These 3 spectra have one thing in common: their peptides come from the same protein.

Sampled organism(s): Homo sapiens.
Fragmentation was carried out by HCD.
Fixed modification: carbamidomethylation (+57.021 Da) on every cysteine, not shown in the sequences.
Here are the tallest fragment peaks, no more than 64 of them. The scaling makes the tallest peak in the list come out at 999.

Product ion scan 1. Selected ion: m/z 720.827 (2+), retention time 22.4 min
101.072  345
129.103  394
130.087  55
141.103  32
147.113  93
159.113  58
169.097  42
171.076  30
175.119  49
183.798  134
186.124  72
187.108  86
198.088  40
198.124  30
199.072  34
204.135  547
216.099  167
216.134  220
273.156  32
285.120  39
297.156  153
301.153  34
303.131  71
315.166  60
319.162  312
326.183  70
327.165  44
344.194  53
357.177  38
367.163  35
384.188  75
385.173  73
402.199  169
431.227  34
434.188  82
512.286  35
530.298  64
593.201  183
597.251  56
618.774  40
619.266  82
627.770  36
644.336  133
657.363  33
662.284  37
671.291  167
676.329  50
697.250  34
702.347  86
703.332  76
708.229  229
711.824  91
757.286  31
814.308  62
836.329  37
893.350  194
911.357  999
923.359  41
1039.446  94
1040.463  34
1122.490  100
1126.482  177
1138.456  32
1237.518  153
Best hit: VSQSKPGCYDN(deam)GK
Match probability: 0.99
Fragment ions: [(101.072, "imm Q"), (129.103, "y1-H2O"), (130.087, "y1-NH3"), (147.113, "y1"), (159.113, "a2"), (169.097, "b2-H2O"), (186.124, "y2-H2O"), (187.108, "b2"), (198.088, "int. SQ-H2O"), (198.124, "int. SK-H2O"), (204.135, "y2"), (216.099, "int. SQ"), (216.134, "int. SK"), (285.120, "int. SQS-H2O"), (297.156, "b3-H2O"), (301.153, "y3-H2O"), (303.131, "int. SQS"), (315.166, "b3"), (319.162, "y3"), (326.183, "int. QSK-H2O"), (344.194, "int. QSK"), (384.188, "b4-H2O"), (385.173, "b4-NH3"), (402.199, "b4"), (431.227, "int. SQSK"), (434.188, "y4"), (512.286, "b5-H2O"), (530.298, "b5"), (593.201, "int. PGCYD"), (597.251, "y5"), (618.774, "y11-H2O²⁺"), (619.266, "b11²⁺"), (627.770, "y11²⁺"), (662.284, "y12-H2O²⁺"), (671.291, "y12²⁺"), (708.229, "int. PGCYDN(deam)"), (711.824, "prec-H2O²⁺"), (757.286, "y6"), (814.308, "y7"), (893.350, "y8-H2O"), (911.357, "y8"), (1039.446, "y9"), (1122.490, "b10"), (1126.482, "y10"), (1237.518, "b11")]

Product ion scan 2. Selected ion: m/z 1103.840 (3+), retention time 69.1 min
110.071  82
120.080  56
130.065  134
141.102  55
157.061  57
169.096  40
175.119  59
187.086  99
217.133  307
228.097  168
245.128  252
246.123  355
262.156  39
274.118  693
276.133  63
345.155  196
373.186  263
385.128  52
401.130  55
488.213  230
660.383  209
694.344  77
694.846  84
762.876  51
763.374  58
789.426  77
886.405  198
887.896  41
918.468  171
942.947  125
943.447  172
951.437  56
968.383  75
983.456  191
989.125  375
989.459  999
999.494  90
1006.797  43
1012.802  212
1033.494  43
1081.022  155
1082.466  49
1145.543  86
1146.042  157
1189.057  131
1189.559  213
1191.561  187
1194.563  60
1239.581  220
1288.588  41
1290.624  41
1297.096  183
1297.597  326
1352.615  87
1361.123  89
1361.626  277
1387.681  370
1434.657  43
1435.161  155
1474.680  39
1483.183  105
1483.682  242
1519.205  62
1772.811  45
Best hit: SWAPFQDTSEYIISCHPVGTDEEPLQFR
Match probability: 0.99
Fragment ions: [(110.071, "imm H"), (120.080, "imm F"), (141.102, "int. AP-CO"), (169.096, "int. AP"), (175.119, "y1"), (217.133, "int. PF-CO"), (245.128, "int. PF"), (246.123, "a2"), (274.118, "b2"), (276.133, "int. FQ"), (345.155, "b3"), (373.186, "int. PFQ"), (385.128, "int. SCH"), (488.213, "int. PFQD"), (660.383, "y5"), (694.344, "y12²⁺"), (694.846, "y12²⁺ 13C"), (762.876, "y13²⁺"), (763.374, "y13²⁺ 13C"), (789.426, "y6"), (886.405, "y15²⁺"), (918.468, "y7"), (942.947, "y16²⁺"), (943.447, "y16²⁺ 13C"), (989.125, "y25³⁺"), (989.459, "y25³⁺ 13C"), (999.494, "y17²⁺"), (1012.802, "y26³⁺"), (1033.494, "y8"), (1081.022, "y18²⁺"), (1145.543, "y19²⁺"), (1146.042, "y19²⁺ 13C"), (1189.057, "y20²⁺"), (1189.559, "y20²⁺ 13C"), (1191.561, "y10"), (1239.581, "y21²⁺"), (1288.588, "y22-NH3²⁺"), (1290.624, "y11"), (1297.096, "y22²⁺"), (1297.597, "y22²⁺ 13C"), (1352.615, "y23-NH3²⁺"), (1361.123, "y23²⁺"), (1361.626, "y23²⁺ 13C"), (1387.681, "y12"), (1434.657, "y24²⁺"), (1474.680, "y25-NH3²⁺"), (1483.183, "y25²⁺"), (1483.682, "y25²⁺ 13C")]

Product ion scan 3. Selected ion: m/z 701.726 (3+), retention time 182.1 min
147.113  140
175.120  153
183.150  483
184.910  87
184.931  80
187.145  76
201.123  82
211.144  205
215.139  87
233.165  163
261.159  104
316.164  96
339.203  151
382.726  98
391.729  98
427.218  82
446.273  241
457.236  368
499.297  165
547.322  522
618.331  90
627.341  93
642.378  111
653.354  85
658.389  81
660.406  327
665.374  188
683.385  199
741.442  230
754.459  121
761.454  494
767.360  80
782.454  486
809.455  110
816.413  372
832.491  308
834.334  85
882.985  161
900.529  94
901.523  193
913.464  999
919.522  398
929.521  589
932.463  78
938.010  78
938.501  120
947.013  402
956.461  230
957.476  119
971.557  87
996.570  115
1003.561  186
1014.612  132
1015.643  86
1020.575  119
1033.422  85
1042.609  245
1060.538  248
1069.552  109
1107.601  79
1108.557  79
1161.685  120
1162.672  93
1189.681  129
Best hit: PLQFRVPGTSTSATLTGLTR
Match probability: 0.99
Fragment ions: [(175.120, "y1"), (183.150, "a2"), (187.145, "int. TL-CO"), (211.144, "b2"), (215.139, "int. TL"), (339.203, "b3"), (446.273, "y4"), (547.322, "y5"), (627.341, "b12-H2O²⁺"), (642.378, "b5"), (660.406, "y6"), (741.442, "b6"), (761.454, "y7"), (809.455, "y16²⁺"), (832.491, "y8"), (882.985, "y17²⁺"), (919.522, "y9"), (938.010, "y18-H2O²⁺"), (938.501, "y18-NH3²⁺"), (947.013, "y18²⁺"), (996.570, "b9"), (1003.561, "y19²⁺"), (1020.575, "y10"), (1107.601, "y11")]

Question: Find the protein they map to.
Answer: Fibronectin (FN1, P02751).